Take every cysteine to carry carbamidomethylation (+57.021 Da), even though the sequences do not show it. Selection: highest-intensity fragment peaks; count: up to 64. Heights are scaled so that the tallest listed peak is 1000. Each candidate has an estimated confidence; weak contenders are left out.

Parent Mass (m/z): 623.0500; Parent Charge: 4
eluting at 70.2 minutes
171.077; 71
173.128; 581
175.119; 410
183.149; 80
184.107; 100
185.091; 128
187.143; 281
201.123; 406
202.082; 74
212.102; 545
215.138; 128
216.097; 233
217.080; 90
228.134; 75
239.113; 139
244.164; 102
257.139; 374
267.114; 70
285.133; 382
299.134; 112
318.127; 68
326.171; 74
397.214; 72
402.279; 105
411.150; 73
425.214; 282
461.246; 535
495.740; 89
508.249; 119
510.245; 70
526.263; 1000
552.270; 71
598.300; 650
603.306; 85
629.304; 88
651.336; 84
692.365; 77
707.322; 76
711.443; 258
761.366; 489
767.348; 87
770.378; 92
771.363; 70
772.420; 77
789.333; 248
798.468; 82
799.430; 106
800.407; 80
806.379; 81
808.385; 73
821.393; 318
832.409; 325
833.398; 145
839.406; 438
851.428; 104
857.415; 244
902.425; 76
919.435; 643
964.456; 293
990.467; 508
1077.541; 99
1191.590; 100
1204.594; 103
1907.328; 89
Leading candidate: SSLHTPFSPNSETLASAYHANTR with an M+1 precursor [tentative]; else SSLHTPFSPN(+0.98)SETLASAYHANTR [doubtful]
Deamidation and a 13C precursor both add about 1 Da.
Protein: Transcription factor 20 (TCF20, Q9UGU0)
Matched peaks for the leading candidate: 175.119: y1, 461.246: y4, 598.300: y5, 761.366: y6, 832.409: y7, 919.435: y8, 990.467: y9, 495.740: y9^2+, 1204.594: y11, 425.214: b4, 526.263: b5, 770.378: b7, 857.415: b8, 902.425: y8-17, 508.249: b5-18, 839.406: b8-18, 173.128: internal SL-28, 184.107: internal PN-28, 185.091: internal SP, 187.143: internal TL-28, 201.123: internal SL, 202.082: internal NS, 212.102: internal PN, 215.138: internal TL, 216.097: internal NT, 217.080: internal SE, 239.113: internal HT, 299.134: internal SPN, 318.127: internal SET

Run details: The sample comes from Homo sapiens. The sample: material: cultured cells; fraction: HILIC fraction 13. Protease for the digest: trypsin. Precursor fragmentation: HCD.